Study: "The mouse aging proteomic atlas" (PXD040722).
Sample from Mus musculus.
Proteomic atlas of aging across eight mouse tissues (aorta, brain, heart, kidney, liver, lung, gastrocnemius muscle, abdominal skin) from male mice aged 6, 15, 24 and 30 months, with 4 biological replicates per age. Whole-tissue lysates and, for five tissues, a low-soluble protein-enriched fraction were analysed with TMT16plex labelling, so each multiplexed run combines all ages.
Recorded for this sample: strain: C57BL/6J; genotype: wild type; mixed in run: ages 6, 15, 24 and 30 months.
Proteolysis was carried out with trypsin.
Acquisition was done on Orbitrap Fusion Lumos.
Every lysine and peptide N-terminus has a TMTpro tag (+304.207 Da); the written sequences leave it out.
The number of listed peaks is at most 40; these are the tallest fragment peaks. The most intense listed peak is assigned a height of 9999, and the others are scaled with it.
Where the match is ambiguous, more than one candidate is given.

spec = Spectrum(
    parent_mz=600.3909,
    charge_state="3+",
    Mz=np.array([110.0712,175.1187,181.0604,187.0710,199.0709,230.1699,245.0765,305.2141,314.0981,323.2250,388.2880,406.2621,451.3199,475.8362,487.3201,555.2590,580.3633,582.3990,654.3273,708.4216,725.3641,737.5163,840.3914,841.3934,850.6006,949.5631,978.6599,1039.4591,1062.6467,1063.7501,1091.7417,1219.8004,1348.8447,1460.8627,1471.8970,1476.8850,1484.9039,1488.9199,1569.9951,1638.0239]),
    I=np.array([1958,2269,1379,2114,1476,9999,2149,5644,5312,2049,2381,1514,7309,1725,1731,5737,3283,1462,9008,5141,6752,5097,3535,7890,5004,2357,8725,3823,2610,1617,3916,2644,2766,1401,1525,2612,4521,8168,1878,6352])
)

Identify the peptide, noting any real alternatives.
1. KLQIQEK [0.98]

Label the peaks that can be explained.
y1 at 451.3199; y2 at 580.3633; y3 at 708.4216; y5 at 949.5631; y6 at 1062.6467; b1 at 737.5163; b2 at 850.6006; b3 at 978.6599; b4 at 1091.7417; b5 at 1219.8004; b6 at 1348.8447; a4 at 1063.7501; intact tag at 305.2141

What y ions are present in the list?
y1, y2, y3, y5 and y6.